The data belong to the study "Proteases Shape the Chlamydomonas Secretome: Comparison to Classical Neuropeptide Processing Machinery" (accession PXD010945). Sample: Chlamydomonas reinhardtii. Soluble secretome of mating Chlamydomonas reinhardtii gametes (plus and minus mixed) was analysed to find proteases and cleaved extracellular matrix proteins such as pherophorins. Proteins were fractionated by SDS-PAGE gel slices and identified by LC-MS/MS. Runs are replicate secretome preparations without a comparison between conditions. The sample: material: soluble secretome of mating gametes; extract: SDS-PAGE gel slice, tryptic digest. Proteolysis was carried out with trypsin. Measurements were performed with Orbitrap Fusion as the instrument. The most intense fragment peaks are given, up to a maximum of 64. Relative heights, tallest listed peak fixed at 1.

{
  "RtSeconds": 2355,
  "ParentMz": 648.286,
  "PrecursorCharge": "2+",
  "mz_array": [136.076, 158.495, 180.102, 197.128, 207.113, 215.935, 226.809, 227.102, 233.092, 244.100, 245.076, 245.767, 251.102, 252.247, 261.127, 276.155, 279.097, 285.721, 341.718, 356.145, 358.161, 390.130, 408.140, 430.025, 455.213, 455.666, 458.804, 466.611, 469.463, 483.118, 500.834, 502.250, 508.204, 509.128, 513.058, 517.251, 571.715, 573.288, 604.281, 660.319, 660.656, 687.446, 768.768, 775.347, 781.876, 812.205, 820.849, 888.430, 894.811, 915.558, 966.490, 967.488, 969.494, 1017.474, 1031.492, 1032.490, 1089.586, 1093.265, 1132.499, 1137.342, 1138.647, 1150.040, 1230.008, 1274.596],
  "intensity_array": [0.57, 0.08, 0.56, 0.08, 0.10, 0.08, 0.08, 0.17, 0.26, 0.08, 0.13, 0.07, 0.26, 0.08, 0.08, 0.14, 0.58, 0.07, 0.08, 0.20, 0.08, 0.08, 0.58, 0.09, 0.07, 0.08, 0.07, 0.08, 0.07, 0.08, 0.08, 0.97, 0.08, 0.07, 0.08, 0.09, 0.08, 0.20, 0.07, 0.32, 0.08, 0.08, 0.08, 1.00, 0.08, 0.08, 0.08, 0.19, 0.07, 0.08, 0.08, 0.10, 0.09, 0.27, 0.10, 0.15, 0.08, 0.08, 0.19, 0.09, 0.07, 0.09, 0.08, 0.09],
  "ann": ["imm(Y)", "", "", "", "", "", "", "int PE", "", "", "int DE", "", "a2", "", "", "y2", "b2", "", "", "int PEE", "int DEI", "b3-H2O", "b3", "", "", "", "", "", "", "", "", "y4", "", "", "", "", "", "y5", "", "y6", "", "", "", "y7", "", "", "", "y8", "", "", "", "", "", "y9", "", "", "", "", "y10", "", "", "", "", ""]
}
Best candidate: YDEIDSAPEEK
Chance of being right: 99%
PTMs: none
Chemical formula: C55H82N12O24
Calculated monoisotopic mass: 1294.5565 Da
Share of listed intensity explained: 57%
From protein: Elongation factor Tu, chloroplastic (tufA, P17746)
Residues: 47-57
Taxon: Chlamydomonas reinhardtii
Precursor neutral mass: 1294.557 Da
Residues the ladder does not order: P8-E9, E10-K11